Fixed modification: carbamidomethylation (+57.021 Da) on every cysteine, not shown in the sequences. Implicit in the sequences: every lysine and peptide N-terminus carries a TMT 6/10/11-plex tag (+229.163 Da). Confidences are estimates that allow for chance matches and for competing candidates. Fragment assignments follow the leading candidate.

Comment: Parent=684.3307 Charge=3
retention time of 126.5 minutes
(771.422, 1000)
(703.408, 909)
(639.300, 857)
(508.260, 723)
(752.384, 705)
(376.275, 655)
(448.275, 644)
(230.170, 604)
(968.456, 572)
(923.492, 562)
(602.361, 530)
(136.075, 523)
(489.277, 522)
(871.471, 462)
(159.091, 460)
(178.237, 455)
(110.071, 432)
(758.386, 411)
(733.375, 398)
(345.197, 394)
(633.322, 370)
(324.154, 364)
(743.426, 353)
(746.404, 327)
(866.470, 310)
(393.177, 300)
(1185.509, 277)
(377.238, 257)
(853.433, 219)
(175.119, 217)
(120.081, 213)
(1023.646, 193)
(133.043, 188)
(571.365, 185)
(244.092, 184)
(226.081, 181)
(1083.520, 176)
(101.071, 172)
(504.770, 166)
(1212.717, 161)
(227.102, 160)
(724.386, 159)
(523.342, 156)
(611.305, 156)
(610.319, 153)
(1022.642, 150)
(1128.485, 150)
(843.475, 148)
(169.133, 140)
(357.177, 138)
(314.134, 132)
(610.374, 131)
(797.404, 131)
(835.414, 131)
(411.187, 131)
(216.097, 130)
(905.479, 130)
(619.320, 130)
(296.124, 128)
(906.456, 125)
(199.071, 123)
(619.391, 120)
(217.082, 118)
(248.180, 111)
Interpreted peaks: y1 +R (175.119); y4 +SQV (489.277); y5 +I (602.361); y6 +T (703.408); y7 +Y (866.470); y8 +G (923.492); y9 +C (1083.520); b2 +YD (508.260); b3 +M (639.300); b4 +L (752.384); b5 +T (853.433); b6 +D (968.456); b7 +C (1128.485); b8 +G (1185.509); y8-H2O (905.479); b5-H2O (835.414); a3 (611.305); a4 (724.386); Q immonium (101.071); C(cam) immonium (133.043); Y immonium (136.075); whole tag (230.170)
Call: YDMLTDCGYTISQVR (98%)
Modifications: only the fixed ones; Elemental formula: C85[13C]4H140N21[15N]O29S2; Mass error: +0.0 ppm; Explained intensity: 44%; Backbone bonds with an ion: 11 of 14; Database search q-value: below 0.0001; Protein match: Olfactomedin like 3 (OLFML3, A0ABI8ADT0); Observed mass: 2049.970 Da; Stretches of unproven order: Y1-D2, S12-V14

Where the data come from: Material from Felis catus was analysed. Recorded for this sample: material: kidney cortex. Enzyme: trypsin. Instrument of acquisition: Orbitrap Fusion Lumos.